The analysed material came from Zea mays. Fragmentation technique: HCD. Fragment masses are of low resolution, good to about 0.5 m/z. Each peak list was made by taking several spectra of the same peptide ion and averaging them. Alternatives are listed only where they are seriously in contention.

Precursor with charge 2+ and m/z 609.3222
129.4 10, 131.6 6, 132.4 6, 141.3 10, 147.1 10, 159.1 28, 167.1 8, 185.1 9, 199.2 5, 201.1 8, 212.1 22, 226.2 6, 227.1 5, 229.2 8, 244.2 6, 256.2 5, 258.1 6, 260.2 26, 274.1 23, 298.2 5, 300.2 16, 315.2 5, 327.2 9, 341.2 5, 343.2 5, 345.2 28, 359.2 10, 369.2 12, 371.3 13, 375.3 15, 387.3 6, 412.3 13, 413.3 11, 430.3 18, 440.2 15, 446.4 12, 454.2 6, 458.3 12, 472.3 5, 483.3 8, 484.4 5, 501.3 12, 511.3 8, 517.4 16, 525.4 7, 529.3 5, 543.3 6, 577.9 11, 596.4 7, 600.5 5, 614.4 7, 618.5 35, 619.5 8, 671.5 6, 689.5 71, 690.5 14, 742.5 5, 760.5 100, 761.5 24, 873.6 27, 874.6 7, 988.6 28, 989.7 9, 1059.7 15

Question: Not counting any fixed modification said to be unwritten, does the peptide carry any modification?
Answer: No, none to report.

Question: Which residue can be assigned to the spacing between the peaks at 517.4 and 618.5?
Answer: The gap amounts to 101.1; the matching residue is threonine (T) at residue mass 101.0.

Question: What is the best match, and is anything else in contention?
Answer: ASADLAATAADLK
Reliability: almost certain, 99%

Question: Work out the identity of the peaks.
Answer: 760.5 (y8); 689.5 (y7); 618.5 (y6); 345.2 (b4); 159.1 (b2); 988.6 (y10); 873.6 (y9); 260.2 (y2); 761.5 (y8 isotope); 212.1 (b3-H2O); 430.3 (a5); 517.4 (y5); 440.2 (b5-H2O); 375.3 (y3); 1059.7 (y11); 690.5 (y7 isotope); 446.4 (y4); 501.3 (a6); 458.3 (b5); 147.1 (y1); 141.3 (b2-H2O); 989.7 (y10 isotope); 327.2 (b4-H2O); 511.3 (b6-H2O); 619.5 (y6 isotope); 874.6 (y9 isotope); 671.5 (y7-H2O); 742.5 (y8-H2O); 529.3 (b6)

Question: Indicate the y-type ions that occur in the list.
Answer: y1, y2, y3, y4, y5, y6, y7, y8, y9, y10 and y11.

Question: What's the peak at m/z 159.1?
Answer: The ion at m/z 159.1 is b2, corresponding to the first 2 residues (AS), charge 1+.

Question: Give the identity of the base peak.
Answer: The ion observed at m/z 760.5 is y8. It represents the last 8 residues (AATAADLK), charge 1+.